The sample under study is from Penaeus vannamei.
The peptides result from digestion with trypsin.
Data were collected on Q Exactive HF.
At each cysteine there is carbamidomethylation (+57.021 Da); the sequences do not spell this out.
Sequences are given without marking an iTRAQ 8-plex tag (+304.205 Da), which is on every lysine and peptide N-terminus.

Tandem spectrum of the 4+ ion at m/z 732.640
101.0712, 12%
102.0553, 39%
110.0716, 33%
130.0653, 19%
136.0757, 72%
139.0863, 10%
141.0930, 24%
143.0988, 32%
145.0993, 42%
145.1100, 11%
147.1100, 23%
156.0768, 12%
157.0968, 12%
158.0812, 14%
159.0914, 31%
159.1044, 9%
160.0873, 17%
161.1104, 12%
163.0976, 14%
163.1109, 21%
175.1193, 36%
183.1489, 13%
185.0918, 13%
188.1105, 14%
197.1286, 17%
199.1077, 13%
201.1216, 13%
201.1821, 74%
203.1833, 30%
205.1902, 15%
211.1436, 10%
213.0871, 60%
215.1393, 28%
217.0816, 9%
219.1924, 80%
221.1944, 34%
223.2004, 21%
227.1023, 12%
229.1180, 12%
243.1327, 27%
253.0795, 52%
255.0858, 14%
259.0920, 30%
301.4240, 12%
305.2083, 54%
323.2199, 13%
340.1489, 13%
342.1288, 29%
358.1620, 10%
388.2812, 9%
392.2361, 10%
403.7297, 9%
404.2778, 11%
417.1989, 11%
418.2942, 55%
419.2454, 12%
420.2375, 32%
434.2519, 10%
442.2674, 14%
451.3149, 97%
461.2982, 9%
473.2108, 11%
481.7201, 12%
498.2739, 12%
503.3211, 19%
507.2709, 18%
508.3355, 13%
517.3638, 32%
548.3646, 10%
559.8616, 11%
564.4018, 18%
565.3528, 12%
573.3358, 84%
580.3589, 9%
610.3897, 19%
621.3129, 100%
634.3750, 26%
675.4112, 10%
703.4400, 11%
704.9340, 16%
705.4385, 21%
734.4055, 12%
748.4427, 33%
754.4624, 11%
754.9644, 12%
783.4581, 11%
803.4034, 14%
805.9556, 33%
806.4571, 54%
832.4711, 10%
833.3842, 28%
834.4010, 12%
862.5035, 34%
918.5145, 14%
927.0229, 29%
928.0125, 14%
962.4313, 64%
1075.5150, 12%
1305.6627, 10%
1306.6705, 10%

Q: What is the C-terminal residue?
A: Arginine, R.

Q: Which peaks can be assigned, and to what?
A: y1 +R = 175.12, y5 = 573.34, y6++ +K = 503.32, y7++ +L = 559.86, y8++ +T = 610.39, y10++ +FE = 748.44, y11++ +D = 805.96, y12++ +I = 862.50, y13++ +E = 927.02, b1 +D = 420.24, b2 +S = 507.27, b3 +N = 621.31, b5 +PD = 833.38, b6 +E = 962.43, b7 +I = 1075.52, y13-NH3++ = 918.51, int DEI-H2O = 340.15, int PDE = 342.13, int DEI = 358.16, immonium E = 102.06, y11++ isotope = 806.46

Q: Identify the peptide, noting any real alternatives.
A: DSNPDEIEIDFETLKPSTLR [very high]

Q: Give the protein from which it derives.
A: Female sterile homeotic protein (C7M84_004501, A0A423TKB1), residues 665 to 684.

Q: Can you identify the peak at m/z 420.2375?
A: m/z 420.2375 is identified as b1, representing the first residue (D), charge 1+.

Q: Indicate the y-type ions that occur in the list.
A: y1, y5, y6, y7, y8, y10, y11, y12 and y13.